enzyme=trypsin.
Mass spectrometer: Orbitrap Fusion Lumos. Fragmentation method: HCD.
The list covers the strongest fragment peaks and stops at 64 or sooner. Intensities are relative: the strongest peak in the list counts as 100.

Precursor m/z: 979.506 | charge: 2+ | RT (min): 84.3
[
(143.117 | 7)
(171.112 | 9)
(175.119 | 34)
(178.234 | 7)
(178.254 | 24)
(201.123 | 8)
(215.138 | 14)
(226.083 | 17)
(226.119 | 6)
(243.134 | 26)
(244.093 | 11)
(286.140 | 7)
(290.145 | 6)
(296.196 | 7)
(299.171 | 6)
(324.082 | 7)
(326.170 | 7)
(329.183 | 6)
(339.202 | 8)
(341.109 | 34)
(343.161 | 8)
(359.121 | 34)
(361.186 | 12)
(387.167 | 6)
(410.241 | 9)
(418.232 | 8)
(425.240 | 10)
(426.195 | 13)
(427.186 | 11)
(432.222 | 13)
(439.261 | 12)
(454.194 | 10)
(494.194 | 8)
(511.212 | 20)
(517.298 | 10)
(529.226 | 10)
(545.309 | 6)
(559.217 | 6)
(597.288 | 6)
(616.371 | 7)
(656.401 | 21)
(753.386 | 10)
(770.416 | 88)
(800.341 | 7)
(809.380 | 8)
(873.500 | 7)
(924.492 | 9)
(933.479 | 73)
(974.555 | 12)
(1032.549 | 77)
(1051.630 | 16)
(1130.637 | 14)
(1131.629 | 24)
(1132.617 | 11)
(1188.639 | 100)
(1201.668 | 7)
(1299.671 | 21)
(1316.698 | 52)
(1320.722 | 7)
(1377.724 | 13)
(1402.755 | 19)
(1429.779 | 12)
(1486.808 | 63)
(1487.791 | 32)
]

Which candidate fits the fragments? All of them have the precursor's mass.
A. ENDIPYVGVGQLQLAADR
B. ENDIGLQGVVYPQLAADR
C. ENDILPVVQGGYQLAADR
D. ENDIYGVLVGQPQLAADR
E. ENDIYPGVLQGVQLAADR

Answer: B (ENDIGLQGVVYPQLAADR). Matches among the b and y ions: 8 for A, 16 for B, 8 for C, 9 for D and 8 for E.

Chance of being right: 99%
What each peak is:
143.117,internal-IG-CO
171.112,internal-IG
175.119,y1
226.083,b2-H2O
226.119,internal-PQ
244.093,b2
286.140,internal-DIG
290.145,y2
299.171,internal-GLQ
339.202,internal-PQL
341.109,b3-H2O
343.161,internal-NDI
359.121,b3
361.186,y3
410.241,internal-PQLA
432.222,y4
454.194,b4-H2O
511.212,b5-H2O
529.226,b5
545.309,y5
753.386,y7-NH3
770.416,y7
809.380,b8-H2O
933.479,y8
1032.549,y9
1131.629,y10
1188.639,y11
1299.671,y12-NH3
1316.698,y12
1429.779,y13
1486.808,y14
Likely interfering peptide: IELTVGGSAGVTGTVVVAEAK, charge 2, m/z 979.55; its peaks: b2 243.134, y4 418.232, y5 517.298, y6 616.371, y9 873.500, y10 974.555, y12 1130.637, y16 1402.755